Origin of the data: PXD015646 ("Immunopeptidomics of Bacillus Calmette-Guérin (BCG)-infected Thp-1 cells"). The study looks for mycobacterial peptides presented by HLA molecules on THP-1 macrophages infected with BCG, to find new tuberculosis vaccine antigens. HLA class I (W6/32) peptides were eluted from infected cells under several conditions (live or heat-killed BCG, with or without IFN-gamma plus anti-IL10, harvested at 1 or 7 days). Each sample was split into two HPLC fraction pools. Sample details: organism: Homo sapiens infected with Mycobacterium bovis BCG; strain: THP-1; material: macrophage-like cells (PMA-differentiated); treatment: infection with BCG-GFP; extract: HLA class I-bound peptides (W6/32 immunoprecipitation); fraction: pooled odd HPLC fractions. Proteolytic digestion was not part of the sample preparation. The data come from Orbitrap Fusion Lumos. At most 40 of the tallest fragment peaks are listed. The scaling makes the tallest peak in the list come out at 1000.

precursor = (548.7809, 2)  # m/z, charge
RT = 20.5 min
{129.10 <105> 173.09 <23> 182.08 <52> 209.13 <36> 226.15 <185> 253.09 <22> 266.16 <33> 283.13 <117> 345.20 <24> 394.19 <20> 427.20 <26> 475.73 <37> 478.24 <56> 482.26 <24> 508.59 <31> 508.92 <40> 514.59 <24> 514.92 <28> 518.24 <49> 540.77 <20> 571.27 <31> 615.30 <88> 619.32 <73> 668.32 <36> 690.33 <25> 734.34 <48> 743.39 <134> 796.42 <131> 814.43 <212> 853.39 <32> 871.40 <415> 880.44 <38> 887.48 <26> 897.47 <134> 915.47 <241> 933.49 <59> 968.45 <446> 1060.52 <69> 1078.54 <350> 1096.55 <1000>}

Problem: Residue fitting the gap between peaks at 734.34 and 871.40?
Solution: The separation is 137.06, consistent with histidine (H) at residue mass 137.06.

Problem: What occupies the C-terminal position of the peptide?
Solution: The residue is tyrosine (Y).

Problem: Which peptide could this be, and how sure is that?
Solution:
- KPHDHKATY - 0.99

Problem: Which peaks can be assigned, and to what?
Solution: 182.08 (y1); 283.13 (y2); 482.26 (y4); 619.32 (y5); 734.34 (y6); 871.40 (y7); 968.45 (y8); 226.15 (b2); 478.24 (b4); 615.30 (b5); 743.39 (b6); 814.43 (b7); 915.47 (b8); 853.39 (y7-H2O); 427.20 (y7-H2O++); 475.73 (y8-H2O++); 209.13 (b2-NH3); 345.20 (b3-H2O); 796.42 (b7-H2O); 897.47 (b8-H2O); 887.48 (a8); 1096.55 (precursor); 173.09 (internal AT); 253.09 (internal HD); 266.16 (internal HK); 518.24 (internal HDHK)